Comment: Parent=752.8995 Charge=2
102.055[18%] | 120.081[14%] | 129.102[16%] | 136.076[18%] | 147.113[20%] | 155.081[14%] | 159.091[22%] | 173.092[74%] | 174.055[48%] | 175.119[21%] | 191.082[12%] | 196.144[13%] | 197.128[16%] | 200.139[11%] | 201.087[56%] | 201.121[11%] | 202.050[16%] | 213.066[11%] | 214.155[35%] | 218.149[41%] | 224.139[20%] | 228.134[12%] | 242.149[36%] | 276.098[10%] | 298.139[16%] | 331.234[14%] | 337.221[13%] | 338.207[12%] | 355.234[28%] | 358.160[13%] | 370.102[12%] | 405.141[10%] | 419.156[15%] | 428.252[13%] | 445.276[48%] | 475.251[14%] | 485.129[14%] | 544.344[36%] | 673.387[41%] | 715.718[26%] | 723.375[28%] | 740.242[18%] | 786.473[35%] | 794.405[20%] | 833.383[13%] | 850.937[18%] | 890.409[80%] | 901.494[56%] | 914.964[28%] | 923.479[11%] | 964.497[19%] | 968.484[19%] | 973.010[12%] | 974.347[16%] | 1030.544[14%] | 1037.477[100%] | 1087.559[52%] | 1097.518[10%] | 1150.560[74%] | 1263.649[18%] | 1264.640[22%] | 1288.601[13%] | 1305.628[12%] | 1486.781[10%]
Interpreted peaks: 175.119 [y1 +R]; 833.383 [y7]; 890.409 [y8 +G]; 1037.477 [y9 +F]; 1150.560 [y10 +L]; 1263.649 [y11 +I]; 242.149 [b2 +QL]; 355.234 [b3 +I]; 224.139 [b2-H2O]; 337.221 [b3-H2O]; 338.207 [b3-NH3]; 214.155 [a2]; 102.055 [immonium E]; 120.081 [immonium F]
Best match: QLILFGGFHESTR
Assignment confidence: 0.99
Mods: none; Elemental formula: C69H105N19O19; Monoisotopic mass: 1503.7834 Da; Error: +0.7 ppm; Share of listed intensity explained: 30%; Neutral mass: 1503.784 Da; Stretches of unproven order: Q1-L2, G7-T12

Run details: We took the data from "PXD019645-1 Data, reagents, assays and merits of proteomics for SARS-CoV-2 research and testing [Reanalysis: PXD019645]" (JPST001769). Proteins were proteolysed with trypsin. MS instrument: Orbitrap Fusion Lumos.